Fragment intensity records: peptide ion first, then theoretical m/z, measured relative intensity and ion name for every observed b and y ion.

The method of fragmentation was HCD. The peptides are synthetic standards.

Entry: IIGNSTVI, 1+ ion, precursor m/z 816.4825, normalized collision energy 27
227.18 (74) [b2] 231.17 (11) [y2] 284.20 (18) [b3]
332.22 (5) [y3] 398.24 (92) [b4] 419.25 (8) [y4]
485.27 (61) [b5] 586.32 (45) [b6] 590.31 (22) [y6]
685.39 (100) [b7] 703.40 (22) [y7]

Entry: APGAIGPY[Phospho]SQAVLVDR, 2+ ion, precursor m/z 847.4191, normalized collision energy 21
169.10 (3) [b2] 175.12 (9) [y1] 226.12 (7) [b3]
290.15 (12) [y2] 297.16 (19) [b4] 389.21 (9) [y3]
410.24 (98) [b5] 467.26 (26) [b6] 502.30 (22) [y4]
601.37 (4) [y5] 614.29 (12) [y10++] 642.80 (26) [y11++]
672.40 (4) [y6] 699.34 (30) [y12++] 734.86 (5) [y13++]
763.37 (24) [y14++] 800.46 (1) [y7] 811.90 (32) [y15++]
887.49 (2) [y8] 1022.43 (2) [b10] 1093.47 (4) [b11]
1192.54 (11) [b12] 1227.58 (30) [y10] 1284.60 (100) [y11]
1305.62 (6) [b13] 1397.68 (10) [y12] 1404.69 (6) [b14]
1519.72 (4) [b15] 1525.74 (4) [y14]

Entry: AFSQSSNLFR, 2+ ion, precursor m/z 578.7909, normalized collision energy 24
175.12 (7) [y1] 219.11 (49) [b2] 306.14 (13) [b3]
322.19 (12) [y2] 426.22 (8) [y7++] 434.20 (2) [b4]
435.27 (4) [y3] 469.74 (35) [y8++] 521.24 (5) [b5]
543.27 (14) [y9++] 549.31 (6) [y4] 636.35 (25) [y5]
723.38 (83) [y6] 835.39 (3) [b8] 851.44 (25) [y7]
938.47 (100) [y8]